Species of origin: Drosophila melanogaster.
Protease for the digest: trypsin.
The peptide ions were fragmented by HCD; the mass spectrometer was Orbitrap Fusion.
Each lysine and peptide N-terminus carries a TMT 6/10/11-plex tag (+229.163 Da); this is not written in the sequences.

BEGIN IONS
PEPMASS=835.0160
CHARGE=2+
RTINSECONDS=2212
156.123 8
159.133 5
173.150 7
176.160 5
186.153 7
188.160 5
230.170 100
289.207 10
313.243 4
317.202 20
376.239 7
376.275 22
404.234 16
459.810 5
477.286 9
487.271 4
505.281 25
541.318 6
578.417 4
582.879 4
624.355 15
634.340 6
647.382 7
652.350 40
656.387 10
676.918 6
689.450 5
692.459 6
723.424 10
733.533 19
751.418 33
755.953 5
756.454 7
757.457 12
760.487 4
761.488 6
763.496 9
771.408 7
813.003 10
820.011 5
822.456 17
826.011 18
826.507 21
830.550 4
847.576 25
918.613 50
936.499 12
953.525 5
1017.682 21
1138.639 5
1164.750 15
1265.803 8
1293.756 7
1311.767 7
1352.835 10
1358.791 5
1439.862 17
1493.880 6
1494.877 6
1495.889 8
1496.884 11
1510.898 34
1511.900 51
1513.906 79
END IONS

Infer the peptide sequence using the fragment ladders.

The precursor ion (m/z 835.0160, charge 2+) has a neutral mass of 1668.017 Da.

Reading from the C-terminal end, the y series starts at water plus a proton (19.018):
y1 376.275: +357.257 = K(+229.16)
y2 733.533: +357.258 = K(+229.16)
y3 847.576: +114.043 = N
y4 918.613: +71.037 = A
y5 1017.682: +99.069 = V
y6 1164.750: +147.068 = F
y7 1265.803: +101.053 = T
y8 1352.835: +87.032 = S
Difference between MH+ and the last y ion: 316.19 = S with the terminal +229.16

Take a proton (1.007) as the start and read the b series from the N-terminus:
b1 317.202: +316.195 = S with the terminal +229.16
b2 404.234: +87.032 = S
b3 505.281: +101.047 = T
b4 652.350: +147.069 = F
b5 751.418: +99.068 = V
b6 822.456: +71.038 = A
b7 936.499: +114.043 = N
b8 1293.756: +357.257 = K(+229.16)
The whole peptide (MH+ - H2O) lies 357.26 above the last b ion, matching K(+229.16)

The matched peptide reads SSTFVANKK and has a calculated mass of 1668.018 Da.

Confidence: near certain
Annotation:
* 376.275 = y1
* 733.533 = y2
* 847.576 = y3
* 918.613 = y4
* 459.810 = y4++
* 1017.682 = y5
* 1164.750 = y6
* 582.879 = y6++
* 1265.803 = y7
* 1352.835 = y8
* 676.918 = y8++
* 317.202 = b1
* 404.234 = b2
* 505.281 = b3
* 652.350 = b4
* 751.418 = b5
* 822.456 = b6
* 936.499 = b7
* 1293.756 = b8
* 647.382 = b8++
* 830.550 = y3-NH3
* 487.271 = b3-H2O
* 634.340 = b4-H2O
* 289.207 = a1
* 376.239 = a2
* 477.286 = a3
* 624.355 = a4
* 723.424 = a5
* 826.011 = precursor-H2O++
* 826.507 = precursor-NH3++
* 230.170 = cleaved tag